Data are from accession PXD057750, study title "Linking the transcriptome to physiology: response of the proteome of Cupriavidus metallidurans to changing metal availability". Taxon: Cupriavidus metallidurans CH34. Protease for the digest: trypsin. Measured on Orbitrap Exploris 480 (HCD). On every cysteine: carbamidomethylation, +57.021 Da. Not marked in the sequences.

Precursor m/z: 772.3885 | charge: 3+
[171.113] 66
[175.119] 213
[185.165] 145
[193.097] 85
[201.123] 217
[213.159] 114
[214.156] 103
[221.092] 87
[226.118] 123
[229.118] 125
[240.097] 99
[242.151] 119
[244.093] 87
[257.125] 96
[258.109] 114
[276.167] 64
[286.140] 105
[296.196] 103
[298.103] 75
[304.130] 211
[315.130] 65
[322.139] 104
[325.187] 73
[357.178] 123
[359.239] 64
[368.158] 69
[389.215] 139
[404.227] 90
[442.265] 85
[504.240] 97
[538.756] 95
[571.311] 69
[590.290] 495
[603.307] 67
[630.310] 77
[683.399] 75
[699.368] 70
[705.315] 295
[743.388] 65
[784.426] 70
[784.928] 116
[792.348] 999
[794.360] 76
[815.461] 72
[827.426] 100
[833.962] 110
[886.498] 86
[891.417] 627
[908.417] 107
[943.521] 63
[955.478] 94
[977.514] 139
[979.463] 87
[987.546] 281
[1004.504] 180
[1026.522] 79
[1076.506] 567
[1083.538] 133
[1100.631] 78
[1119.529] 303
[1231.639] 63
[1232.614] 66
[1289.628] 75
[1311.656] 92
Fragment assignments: {"175.119": "y1", "276.167": "y2", "404.227": "y3", "590.290": "y5", "705.315": "y6", "792.348": "y7", "891.417": "y8", "1004.504": "y9", "1119.529": "y10", "1232.614": "y11", "1289.628": "y12", "201.123": "b2", "442.265": "b4", "571.311": "b5", "699.368": "b6", "827.426": "b7", "955.478": "b8", "1026.522": "b9", "1083.538": "b10", "1311.656": "b12", "296.196": "b3-H2O", "171.113": "int(GI)", "185.165": "int(IV-CO)", "213.159": "int(IV)", "214.156": "int(LQ-CO)", "229.118": "int(ID)", "240.097": "int(QE-H2O)", "242.151": "int(LQ)", "257.125": "int(QQ)", "258.109": "int(QE)", "286.140": "int(GID)", "315.130": "int(GEQ)", "357.178": "int(AGID)"}
Assignment: LSLQEQQQAGIDIVSDGEQTR
Confidence in the match: very strong, 99%
Other contenders: n/a
Modifications: none
Theoretical neutral mass: 2314.1401 Da
Error: +1.5 ppm
Intensity explained: 62%
Bond coverage: 17 of 20
Protein match: 5-methyltetrahydropteroyltriglutamate-homocysteine methyltransferase (metE, Q1LD42)
Location: 46-66
Organism: Cupriavidus metallidurans
Measured neutral mass: 2314.144 Da
Order taken from the database: L1-S2, L3-Q4, G17-E18
Likely also present: GYTFPATMDSDALR (2+), giving b2 221.092, b3 322.139, y3 359.239, y8 908.417, y10 1076.506